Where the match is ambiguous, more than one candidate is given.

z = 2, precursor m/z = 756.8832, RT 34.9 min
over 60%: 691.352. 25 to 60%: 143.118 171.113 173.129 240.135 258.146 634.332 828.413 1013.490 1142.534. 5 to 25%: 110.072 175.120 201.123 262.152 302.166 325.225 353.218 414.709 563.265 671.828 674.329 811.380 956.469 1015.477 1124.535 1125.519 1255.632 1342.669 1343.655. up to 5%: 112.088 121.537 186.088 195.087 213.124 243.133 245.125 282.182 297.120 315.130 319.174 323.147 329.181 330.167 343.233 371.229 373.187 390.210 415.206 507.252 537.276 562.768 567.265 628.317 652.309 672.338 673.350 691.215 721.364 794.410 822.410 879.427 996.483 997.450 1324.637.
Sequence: AVSLQ(+0.98)GQHGPFQSR
Posterior probability: 0.99
Mods: deamidation on Q5
Molecular formula: C65H101N21O21
Calculated monoisotopic mass: 1511.7481 Da
Matched intensity: 88%
Bond coverage: 13 of 13
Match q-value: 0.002
Precursor neutral mass: 1511.752 Da
Fragment annotation:
- Imm-H, 110.07
- Imm-R-NH3, 112.09
- a2+, 143.12
- b2+, 171.11
- internal SL-CO, 173.13
- y1+, 175.12
- internal GQ, 186.09
- internal HG, 195.09
- internal SL, 201.12
- b3-H2O+, 240.14
- internal LQ(+0.98), 243.13
- y2-NH3+, 245.13
- b3+, 258.15
- y2+, 262.15
- internal Q(+0.98)GQ, 315.13
- internal GQH, 323.15
- internal SLQ(+0.98), 330.17
- a4+, 343.23
- b4-H2O+, 353.22
- b4+, 371.23
- y3-NH3+, 373.19
- y3+, 390.21
- y7++, 414.71
- y9++, 507.25
- y4+, 537.28
- y10-H2O++, 562.77
- y10-NH3++, 563.27
- y11++, 628.32
- y5+, 634.33
- y12++, 671.83
- y6-H2O+, 673.35
- y6-NH3+, 674.33
- y6+, 691.35
- y13++, 721.36
- y7-NH3+, 811.38
- b8+, 822.41
- y7+, 828.41
- b9+, 879.43
- y8+, 956.47
- y9+, 1013.49
- y10-H2O+, 1124.54
- y10-NH3+, 1125.52
- y10+, 1142.53
- y11+, 1255.63
- y12-H2O+, 1324.64

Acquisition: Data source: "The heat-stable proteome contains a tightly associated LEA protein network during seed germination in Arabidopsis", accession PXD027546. The sample was sourced from Arabidopsis thaliana. Digestion was done with trypsin. Run on Q Exactive HF, fragmented with HCD.